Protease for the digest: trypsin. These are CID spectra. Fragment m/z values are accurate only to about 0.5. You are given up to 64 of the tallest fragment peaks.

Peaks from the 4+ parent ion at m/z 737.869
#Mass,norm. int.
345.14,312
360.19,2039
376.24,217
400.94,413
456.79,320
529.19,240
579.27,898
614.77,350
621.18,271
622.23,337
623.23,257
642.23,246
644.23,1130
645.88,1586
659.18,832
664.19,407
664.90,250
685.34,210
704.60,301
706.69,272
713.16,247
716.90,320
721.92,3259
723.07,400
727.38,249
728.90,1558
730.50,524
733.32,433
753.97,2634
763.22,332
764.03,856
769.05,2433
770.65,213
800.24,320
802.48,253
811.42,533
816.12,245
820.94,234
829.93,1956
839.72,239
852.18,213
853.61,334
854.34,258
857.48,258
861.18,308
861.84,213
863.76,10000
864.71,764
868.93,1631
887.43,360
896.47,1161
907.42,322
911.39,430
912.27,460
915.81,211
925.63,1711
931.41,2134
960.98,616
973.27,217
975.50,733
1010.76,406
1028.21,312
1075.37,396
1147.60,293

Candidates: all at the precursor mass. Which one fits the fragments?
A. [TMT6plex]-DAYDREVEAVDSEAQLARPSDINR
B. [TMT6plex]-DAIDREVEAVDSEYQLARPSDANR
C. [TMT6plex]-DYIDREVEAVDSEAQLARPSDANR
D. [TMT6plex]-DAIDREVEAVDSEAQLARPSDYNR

B, that is, [TMT6plex]-DAIDREVEAVDSEYQLARPSDANR. Ion matches (b and y): 12 for A, 31 for B, 14 for C and 28 for D.

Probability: 0.99
Fragment annotation:
ion	m/z
y3	360.19
y6	659.18
y11++	645.88
y13++	753.97
y14++	811.42
y16++	896.47
y17++	960.98
y20+++	769.05
y23+++	868.93
b1	345.14
b3	529.19
b4	644.23
b5	800.24
b8++	579.27
b11++	721.92
b13++	829.93
b15++	975.50
b18+++	764.03
b21+++	863.76
b23+++	925.63